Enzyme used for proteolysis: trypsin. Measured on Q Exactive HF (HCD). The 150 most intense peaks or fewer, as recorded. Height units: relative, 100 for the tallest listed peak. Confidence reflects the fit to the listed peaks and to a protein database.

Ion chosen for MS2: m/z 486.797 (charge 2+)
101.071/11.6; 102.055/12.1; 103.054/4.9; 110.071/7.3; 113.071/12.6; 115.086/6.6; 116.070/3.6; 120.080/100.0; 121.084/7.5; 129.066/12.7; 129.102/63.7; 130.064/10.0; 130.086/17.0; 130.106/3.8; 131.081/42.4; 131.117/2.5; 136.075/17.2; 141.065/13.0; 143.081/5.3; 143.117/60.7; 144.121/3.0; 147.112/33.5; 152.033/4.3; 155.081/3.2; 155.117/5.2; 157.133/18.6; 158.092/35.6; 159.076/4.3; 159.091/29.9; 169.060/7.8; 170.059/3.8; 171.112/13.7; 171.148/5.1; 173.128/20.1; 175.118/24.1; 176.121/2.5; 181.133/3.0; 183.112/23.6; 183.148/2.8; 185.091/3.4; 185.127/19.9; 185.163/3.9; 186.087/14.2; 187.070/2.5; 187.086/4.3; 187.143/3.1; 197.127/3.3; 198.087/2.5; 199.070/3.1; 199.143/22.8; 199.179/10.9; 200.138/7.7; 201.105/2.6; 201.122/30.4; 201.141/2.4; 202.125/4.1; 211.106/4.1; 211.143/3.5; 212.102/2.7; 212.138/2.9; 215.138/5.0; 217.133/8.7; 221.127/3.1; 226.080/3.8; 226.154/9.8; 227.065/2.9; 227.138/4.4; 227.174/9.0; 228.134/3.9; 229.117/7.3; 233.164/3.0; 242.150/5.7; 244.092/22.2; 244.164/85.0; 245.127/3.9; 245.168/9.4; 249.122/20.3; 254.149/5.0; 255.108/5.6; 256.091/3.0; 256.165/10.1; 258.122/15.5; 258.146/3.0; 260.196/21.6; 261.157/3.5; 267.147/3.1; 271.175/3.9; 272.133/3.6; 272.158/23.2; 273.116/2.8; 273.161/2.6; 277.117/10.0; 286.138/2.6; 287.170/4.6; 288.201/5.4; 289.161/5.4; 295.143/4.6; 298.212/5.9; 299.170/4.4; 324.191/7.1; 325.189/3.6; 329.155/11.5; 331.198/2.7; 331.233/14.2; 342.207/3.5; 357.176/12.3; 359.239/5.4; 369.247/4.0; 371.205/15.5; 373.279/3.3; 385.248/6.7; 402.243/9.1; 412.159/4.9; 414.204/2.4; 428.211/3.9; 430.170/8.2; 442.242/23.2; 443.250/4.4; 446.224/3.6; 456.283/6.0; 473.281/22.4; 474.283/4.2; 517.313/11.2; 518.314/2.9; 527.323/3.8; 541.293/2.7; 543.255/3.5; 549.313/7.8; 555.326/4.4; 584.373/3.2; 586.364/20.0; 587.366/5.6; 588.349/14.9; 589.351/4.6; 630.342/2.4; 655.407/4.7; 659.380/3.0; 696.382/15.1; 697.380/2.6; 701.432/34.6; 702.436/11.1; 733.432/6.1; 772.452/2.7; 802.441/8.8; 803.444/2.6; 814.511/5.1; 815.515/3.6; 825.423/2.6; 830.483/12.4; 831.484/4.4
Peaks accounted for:
y1 +K: 147.112
y2 +I: 260.196
y3 +A: 331.233
y4 +W: 517.313
y5 +A: 588.349
y6 +L: 701.432
y7 +L: 814.511
b1 +(cam)-T: 159.076
b2 +L: 272.158
b3 +L: 385.248
b4 +A: 456.283
y1-H2O: 129.102
y1-NH3: 130.086
b2-H2O: 254.149
a1: 131.081
a2: 244.164
internal-LLA: 298.212
internal-LAW: 371.205
internal-LAWA: 442.242
immonium W: 159.091
y1-H2O+i: 130.106
a2+i: 245.168
b2+i: 273.161
internal-LAWA+i: 443.250
y4+i: 518.314
y5+i: 589.351
y6+i: 702.436
y7+i: 815.515
Best candidate: (cam)-TLLAWAIK (prob. 90%)
Theoretical neutral mass: 971.5804 Da; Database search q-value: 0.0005; Order not fixed by the main ion series: none